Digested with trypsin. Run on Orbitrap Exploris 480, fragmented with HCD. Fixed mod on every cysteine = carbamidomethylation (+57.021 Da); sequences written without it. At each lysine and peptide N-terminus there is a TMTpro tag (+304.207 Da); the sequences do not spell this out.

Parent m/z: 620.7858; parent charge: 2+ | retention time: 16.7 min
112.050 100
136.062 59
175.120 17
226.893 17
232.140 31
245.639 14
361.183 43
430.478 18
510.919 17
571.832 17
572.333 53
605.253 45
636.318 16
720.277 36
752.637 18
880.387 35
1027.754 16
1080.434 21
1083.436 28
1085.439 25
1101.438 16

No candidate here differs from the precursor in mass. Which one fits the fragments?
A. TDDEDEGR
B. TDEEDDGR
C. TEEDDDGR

A fits best. b and y ions with a match: 7 for A, 3 for B and 2 for C.

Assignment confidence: confident
Ions assigned:
y1: 175.12
y2: 232.14
y3: 361.18
y5: 605.25
y6: 720.28
b3: 636.32
b5: 880.39